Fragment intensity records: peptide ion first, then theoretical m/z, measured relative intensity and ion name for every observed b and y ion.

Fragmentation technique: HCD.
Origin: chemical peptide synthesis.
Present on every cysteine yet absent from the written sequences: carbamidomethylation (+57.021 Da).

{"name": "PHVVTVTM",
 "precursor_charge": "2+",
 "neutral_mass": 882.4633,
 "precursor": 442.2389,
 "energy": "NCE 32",
 "mz": [150.058, 235.119, 251.106, 334.187, 367.713, 433.256, 534.303, 633.372, 734.420],
 "ab": [1000, 960, 650, 390, 30, 240, 310, 120, 30],
 "label": ["y1", "b2", "y2", "b3", "b7^2+", "b4", "b5", "b6", "b7"]}

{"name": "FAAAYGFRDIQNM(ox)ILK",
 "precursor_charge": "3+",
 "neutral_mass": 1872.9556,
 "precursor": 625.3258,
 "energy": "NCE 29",
 "mz": [147.113, 219.113, 260.197, 290.150, 361.187, 373.281, 634.359, 647.353, 675.864, 757.395, 762.418, 792.914, 828.432, 863.951],
 "ab": [40, 410, 60, 170, 40, 20, 20, 20, 210, 340, 20, 310, 1000, 310],
 "label": ["y1", "b2", "y2", "b3", "b4", "y3", "y5", "y10^2+", "y11^2+", "y12^2+", "y6", "y13^2+", "y14^2+", "y15^2+"]}

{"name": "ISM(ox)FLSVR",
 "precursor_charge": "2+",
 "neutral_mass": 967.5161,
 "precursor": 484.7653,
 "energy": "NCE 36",
 "mz": [175.119, 201.123, 274.187, 348.159, 361.219, 474.303, 621.372, 768.407, 855.439],
 "ab": [210, 90, 60, 20, 340, 410, 1000, 100, 260],
 "label": ["y1", "b2", "y2", "b3", "y3", "y4", "y5", "y6", "y7"]}

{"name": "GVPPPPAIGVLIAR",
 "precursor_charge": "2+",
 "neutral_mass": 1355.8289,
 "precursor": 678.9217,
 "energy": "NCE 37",
 "mz": [157.097, 175.119, 246.156, 254.150, 455.298, 472.324, 503.824, 552.350, 571.393, 600.877, 628.414, 741.498, 812.535, 909.588, 1006.641, 1103.693, 1200.746],
 "ab": [10, 30, 10, 10, 220, 30, 1000, 440, 20, 200, 160, 110, 110, 470, 660, 230, 30],
 "label": ["b2", "y1", "y2", "b3", "y9^2+", "y4", "y10^2+", "y11^2+", "y5", "y12^2+", "y6", "y7", "y8", "y9", "y10", "y11", "y12"]}

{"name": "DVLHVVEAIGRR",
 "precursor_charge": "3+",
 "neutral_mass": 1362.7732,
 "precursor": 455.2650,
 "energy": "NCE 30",
 "mz": [175.119, 215.103, 286.685, 328.187, 351.206, 388.242, 400.741, 432.235, 450.275, 465.246, 501.326, 518.804, 564.314, 572.363, 575.346, 701.405, 792.425, 800.474, 863.462, 899.542],
 "ab": [80, 260, 140, 20, 30, 40, 230, 20, 780, 80, 10, 1000, 30, 30, 810, 20, 30, 40, 20, 20],
 "label": ["y1", "b2", "y5^2+", "b3", "y6^2+", "y3", "y7^2+", "b8^2+", "y8^2+", "b4", "y4", "y9^2+", "b5", "y5", "y10^2+", "y6", "b7", "y7", "b8", "y8"]}

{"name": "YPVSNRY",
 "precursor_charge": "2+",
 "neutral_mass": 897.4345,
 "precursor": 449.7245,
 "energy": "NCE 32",
 "mz": [182.081, 261.123, 338.182, 359.188, 360.192, 368.193, 452.225, 539.257, 638.326, 717.368, 735.378],
 "ab": [150, 100, 20, 40, 10, 580, 60, 1000, 940, 40, 520],
 "label": ["y1", "b2", "y2", "b6^2+", "b3", "y6^2+", "y3", "y4", "y5", "b6", "y6"]}

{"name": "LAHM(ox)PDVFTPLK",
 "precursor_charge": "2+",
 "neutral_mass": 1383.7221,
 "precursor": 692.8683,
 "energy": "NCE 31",
 "mz": [147.113, 185.128, 260.197, 322.187, 357.250, 458.297, 464.223, 469.223, 532.278, 563.273, 600.808, 605.366, 636.326, 681.302, 704.434, 780.371, 819.461, 916.514, 927.439, 1028.487, 1063.549, 1200.608, 1238.624],
 "ab": [290, 20, 80, 810, 650, 130, 10, 400, 70, 40, 720, 60, 120, 20, 110, 70, 30, 1000, 50, 90, 210, 30, 30],
 "label": ["y1", "b2", "y2", "b3", "y3", "y4", "b8^2+", "b4", "y9^2+", "b10^2+", "y10^2+", "y5", "y11^2+", "b6", "y6", "b7", "y7", "y8", "b8", "b9", "y9", "y10", "b11"]}

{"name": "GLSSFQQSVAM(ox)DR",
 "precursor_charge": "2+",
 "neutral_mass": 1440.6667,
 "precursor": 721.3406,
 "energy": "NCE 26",
 "mz": [171.113, 175.119, 258.145, 290.146, 345.177, 437.181, 475.722, 492.245, 508.218, 549.256, 592.772, 607.287, 620.304, 636.288, 694.319, 748.362, 822.377, 835.394, 950.436, 1097.504, 1184.536, 1271.568],
 "ab": [200, 100, 130, 140, 40, 210, 150, 110, 770, 180, 100, 320, 110, 260, 1000, 130, 970, 60, 760, 300, 190, 140],
 "label": ["b2", "y1", "b3", "y2", "b4", "y3", "y8^2+", "b5", "y4", "y9^2+", "y10^2+", "y5", "b6", "y11^2+", "y6", "b7", "y7", "b8", "y8", "y9", "y10", "y11"]}

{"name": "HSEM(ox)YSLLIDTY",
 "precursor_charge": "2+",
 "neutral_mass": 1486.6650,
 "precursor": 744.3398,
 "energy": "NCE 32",
 "mz": [182.081, 225.098, 283.129, 354.141, 376.139, 398.156, 432.681, 489.223, 501.176, 511.240, 624.324, 653.803, 664.240, 751.272, 864.356, 977.440, 1090.524, 1205.551],
 "ab": [380, 80, 430, 50, 100, 60, 70, 100, 80, 10, 20, 20, 150, 260, 960, 1000, 230, 190],
 "label": ["y1", "b2", "y2", "b3", "b6^2+", "y3", "b7^2+", "b8^2+", "b4", "y4", "y5", "b11^2+", "b5", "b6", "b7", "b8", "b9", "b10"]}

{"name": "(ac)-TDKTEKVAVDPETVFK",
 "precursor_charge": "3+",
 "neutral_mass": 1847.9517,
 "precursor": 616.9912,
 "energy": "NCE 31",
 "mz": [147.113, 294.181, 360.700, 387.187, 393.250, 418.213, 422.724, 458.243, 488.235, 494.297, 507.777, 565.290, 616.848, 623.340, 678.338, 681.369, 720.393, 728.862, 731.893, 745.373, 795.940, 835.420, 844.441, 853.454, 915.478, 934.488, 1005.525, 1014.547, 1104.594, 1129.573],
 "ab": [150, 230, 220, 40, 50, 40, 150, 230, 70, 190, 50, 270, 60, 50, 40, 30, 1000, 70, 100, 170, 40, 460, 100, 60, 70, 250, 290, 30, 60, 70],
 "label": ["y1", "y2", "y6^2+", "b3", "y3", "y7^2+", "b7^2+", "b8^2+", "b4", "y4", "b9^2+", "b10^2+", "y11^2+", "y5", "b12^2+", "y12^2+", "y6", "b13^2+", "y13^2+", "b6", "y14^2+", "y7", "b7", "y15^2+", "b8", "y8", "y9", "b9", "y10", "b10"]}

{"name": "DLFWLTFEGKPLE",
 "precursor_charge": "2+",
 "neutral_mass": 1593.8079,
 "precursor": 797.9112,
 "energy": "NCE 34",
 "mz": [148.060, 229.118, 261.145, 358.197, 376.187, 486.292, 543.314, 562.266, 610.322, 672.356, 675.350, 776.398, 819.425, 920.472, 923.466, 1033.556, 1052.509, 1219.636, 1366.704],
 "ab": [140, 890, 100, 710, 1000, 140, 350, 370, 10, 220, 130, 60, 260, 570, 20, 330, 20, 130, 20],
 "label": ["y1", "b2", "y2", "y3", "b3", "y4", "y5", "b4", "y10^2+", "y6", "b5", "b6", "y7", "y8", "b7", "y9", "b8", "y10", "y11"]}